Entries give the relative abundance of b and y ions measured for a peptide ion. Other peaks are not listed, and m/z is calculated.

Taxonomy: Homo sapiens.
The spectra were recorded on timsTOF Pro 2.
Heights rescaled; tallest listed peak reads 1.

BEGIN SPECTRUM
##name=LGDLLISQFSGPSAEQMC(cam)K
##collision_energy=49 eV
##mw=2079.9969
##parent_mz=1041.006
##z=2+
m/z: 307.143; ab: 0.58; label: y2+ | m/z: 399.224; ab: 1.00; label: b4+ | m/z: 438.184; ab: 0.28; label: y3+ | m/z: 512.308; ab: 0.77; label: b5+ | m/z: 566.242; ab: 0.17; label: y4+
m/z: 625.392; ab: 0.52; label: b6+ | m/z: 695.285; ab: 0.36; label: y5+ | m/z: 712.424; ab: 0.42; label: b7+ | m/z: 766.322; ab: 0.27; label: y6+ | m/z: 840.483; ab: 0.31; label: b8+
m/z: 853.354; ab: 0.09; label: y7+ | m/z: 950.407; ab: 0.30; label: y8+ | m/z: 987.551; ab: 0.38; label: b9+ | m/z: 1007.428; ab: 0.23; label: y9+ | m/z: 1094.460; ab: 0.53; label: y10+
m/z: 1241.529; ab: 0.32; label: y11+ | m/z: 1386.726; ab: 0.23; label: b14+ | m/z: 1456.620; ab: 0.17; label: y13+ | m/z: 1569.704; ab: 0.18; label: y14+
END SPECTRUM

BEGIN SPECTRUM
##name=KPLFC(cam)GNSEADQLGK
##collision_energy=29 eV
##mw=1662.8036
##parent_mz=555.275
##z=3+
m/z: 317.218; ab: 0.22; label: y3+ | m/z: 339.239; ab: 0.58; label: b3+ | m/z: 486.307; ab: 0.47; label: b4+ | m/z: 560.304; ab: 0.33; label: y5+ | m/z: 589.759; ab: 0.27; label: y11++
m/z: 631.341; ab: 1.00; label: y6+ | m/z: 646.338; ab: 0.25; label: b5+ | m/z: 703.360; ab: 0.29; label: b6+ | m/z: 759.356; ab: 0.38; label: b14++ | m/z: 760.384; ab: 0.38; label: y7+
m/z: 817.403; ab: 0.38; label: b7+ | m/z: 847.416; ab: 0.15; label: y8+ | m/z: 904.435; ab: 0.22; label: b8+ | m/z: 1219.541; ab: 0.07; label: b11+
END SPECTRUM

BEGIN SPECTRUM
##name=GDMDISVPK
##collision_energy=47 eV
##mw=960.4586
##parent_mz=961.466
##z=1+
m/z: 244.166; ab: 0.90; label: y2+ | m/z: 419.123; ab: 0.69; label: b4+ | m/z: 430.266; ab: 0.59; label: y4+ | m/z: 619.239; ab: 0.56; label: b6+ | m/z: 718.308; ab: 1.00; label: b7+
m/z: 789.417; ab: 0.49; label: y7+
END SPECTRUM

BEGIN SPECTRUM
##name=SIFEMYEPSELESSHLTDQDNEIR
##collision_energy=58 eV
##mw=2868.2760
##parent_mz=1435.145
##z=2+
m/z: 531.289; ab: 0.43; label: y4+ | m/z: 608.275; ab: 0.34; label: b5+ | m/z: 646.315; ab: 0.20; label: y5+ | m/z: 771.338; ab: 0.84; label: b6+ | m/z: 774.374; ab: 0.41; label: y6+
m/z: 889.401; ab: 0.49; label: y7+ | m/z: 900.381; ab: 1.00; label: b7+ | m/z: 990.449; ab: 0.99; label: y8+ | m/z: 1240.592; ab: 0.47; label: y10+ | m/z: 1327.624; ab: 0.24; label: y11+
m/z: 1414.656; ab: 0.29; label: y12+
END SPECTRUM

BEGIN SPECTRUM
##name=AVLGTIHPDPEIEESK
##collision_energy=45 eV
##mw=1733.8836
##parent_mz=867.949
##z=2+
m/z: 284.197; ab: 0.45; label: b3+ | m/z: 341.218; ab: 0.31; label: b4+ | m/z: 363.187; ab: 0.70; label: y3+ | m/z: 442.266; ab: 0.64; label: b5+ | m/z: 492.230; ab: 1.00; label: y4+
m/z: 555.350; ab: 0.25; label: b6+ | m/z: 692.409; ab: 0.77; label: b7+ | m/z: 831.409; ab: 0.41; label: y7+ | m/z: 904.489; ab: 0.30; label: b9+ | m/z: 946.436; ab: 0.46; label: y8+
m/z: 1043.489; ab: 0.50; label: y9+ | m/z: 1130.584; ab: 0.16; label: b11+ | m/z: 1180.548; ab: 0.25; label: y10+ | m/z: 1243.668; ab: 0.09; label: b12+ | m/z: 1372.711; ab: 0.25; label: b13+
END SPECTRUM

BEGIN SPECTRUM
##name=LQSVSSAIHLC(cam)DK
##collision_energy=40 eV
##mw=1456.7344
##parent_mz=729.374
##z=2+
m/z: 242.150; ab: 0.80; label: b2+ | m/z: 329.182; ab: 0.47; label: b3+ | m/z: 422.170; ab: 0.41; label: y3+ | m/z: 535.254; ab: 0.38; label: y4+ | m/z: 672.313; ab: 0.25; label: y5+
m/z: 785.397; ab: 1.00; label: y6+ | m/z: 786.436; ab: 0.55; label: b8+ | m/z: 856.435; ab: 0.26; label: y7+ | m/z: 943.467; ab: 0.29; label: y8+ | m/z: 1030.499; ab: 0.79; label: y9+
m/z: 1216.599; ab: 0.61; label: y11+
END SPECTRUM

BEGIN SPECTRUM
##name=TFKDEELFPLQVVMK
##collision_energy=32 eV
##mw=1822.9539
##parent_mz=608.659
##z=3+
m/z: 377.218; ab: 0.49; label: b3+ | m/z: 407.746; ab: 0.94; label: y7++ | m/z: 476.290; ab: 0.44; label: y4+ | m/z: 481.281; ab: 0.63; label: y8++ | m/z: 492.245; ab: 0.69; label: b4+
m/z: 604.349; ab: 1.00; label: y5+ | m/z: 621.288; ab: 0.34; label: b5+ | m/z: 717.433; ab: 0.94; label: y6+ | m/z: 750.330; ab: 0.59; label: b6+ | m/z: 814.486; ab: 0.75; label: y7+
m/z: 863.415; ab: 0.31; label: b7+ | m/z: 961.554; ab: 0.27; label: y8+ | m/z: 1010.483; ab: 0.45; label: b8+ | m/z: 1074.638; ab: 0.06; label: y9+
END SPECTRUM